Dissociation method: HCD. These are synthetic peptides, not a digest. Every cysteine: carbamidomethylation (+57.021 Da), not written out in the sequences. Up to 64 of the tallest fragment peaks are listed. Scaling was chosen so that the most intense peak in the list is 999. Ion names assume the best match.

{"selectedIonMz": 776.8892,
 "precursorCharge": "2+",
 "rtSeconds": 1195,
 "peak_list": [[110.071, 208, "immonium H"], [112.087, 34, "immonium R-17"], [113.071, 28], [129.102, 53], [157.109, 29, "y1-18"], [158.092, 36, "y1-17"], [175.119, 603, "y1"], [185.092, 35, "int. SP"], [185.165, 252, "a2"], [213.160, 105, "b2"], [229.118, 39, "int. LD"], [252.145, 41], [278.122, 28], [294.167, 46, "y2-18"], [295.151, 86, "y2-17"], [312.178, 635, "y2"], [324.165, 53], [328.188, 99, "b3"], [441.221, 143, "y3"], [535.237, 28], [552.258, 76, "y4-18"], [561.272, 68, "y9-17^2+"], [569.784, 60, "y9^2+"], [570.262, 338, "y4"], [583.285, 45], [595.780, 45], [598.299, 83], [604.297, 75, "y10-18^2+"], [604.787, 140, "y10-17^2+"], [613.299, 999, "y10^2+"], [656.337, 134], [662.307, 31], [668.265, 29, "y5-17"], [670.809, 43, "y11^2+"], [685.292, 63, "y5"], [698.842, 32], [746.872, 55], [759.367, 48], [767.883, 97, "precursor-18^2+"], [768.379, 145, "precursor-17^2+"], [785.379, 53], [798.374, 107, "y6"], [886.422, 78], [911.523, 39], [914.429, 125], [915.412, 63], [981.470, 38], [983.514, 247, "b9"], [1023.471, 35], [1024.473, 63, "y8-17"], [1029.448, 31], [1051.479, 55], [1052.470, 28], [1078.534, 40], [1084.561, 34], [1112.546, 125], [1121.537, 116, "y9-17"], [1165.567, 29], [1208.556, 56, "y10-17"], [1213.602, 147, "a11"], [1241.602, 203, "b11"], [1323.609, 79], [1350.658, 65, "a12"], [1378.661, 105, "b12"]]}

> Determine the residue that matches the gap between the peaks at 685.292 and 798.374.
Subtraction gives 113.082, which matches the residue mass of leucine or isoleucine (L/I) (113.084).

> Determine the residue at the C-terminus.
The residue is arginine (R).

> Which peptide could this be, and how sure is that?
VLDSPSRLDEEHR
Assignment confidence: high

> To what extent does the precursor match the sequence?
The expected m/z is 776.8893, making the error -0.2 ppm.

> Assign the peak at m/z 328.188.
m/z 328.188 = b3; the first 3 residues (VLD), charge 1+.

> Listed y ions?
y1, y2, y3, y4, y5, y6, y9, y10 and y11.

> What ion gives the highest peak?
Ion y10^2+ is the peak at m/z 613.299: the last 10 residues (SPSRLDEEHR), charge 2+.